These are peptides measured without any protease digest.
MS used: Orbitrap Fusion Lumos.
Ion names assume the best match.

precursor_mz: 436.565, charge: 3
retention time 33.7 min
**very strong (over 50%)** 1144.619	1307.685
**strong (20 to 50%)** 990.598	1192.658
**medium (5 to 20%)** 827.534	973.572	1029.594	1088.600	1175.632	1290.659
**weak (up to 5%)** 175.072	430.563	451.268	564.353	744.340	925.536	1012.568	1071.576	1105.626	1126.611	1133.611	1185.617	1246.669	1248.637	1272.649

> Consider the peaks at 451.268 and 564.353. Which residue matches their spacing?
The separation is 113.085, consistent with leucine or isoleucine (L/I) at residue mass 113.084.

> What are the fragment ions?
175.072 → a(2)
430.563 → prec-H2O(3+)
451.268 → y(3)
564.353 → y(4)
744.340 → b(6)
973.572 → y(7)-NH3
990.598 → y(7)
1088.600 → y(8)-NH3
1105.626 → y(8)
1126.611 → b(9)
1175.632 → y(9)-NH3
1192.658 → y(9)
1307.685 → prec

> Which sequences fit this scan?
* DSDNRRIIRY - 0.99

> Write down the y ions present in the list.
y3, y4, y7, y8 and y9.

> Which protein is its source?
Ras GTPase-activating protein-binding protein 2 (G3BP2, Q9UN86), residues 318 to 327.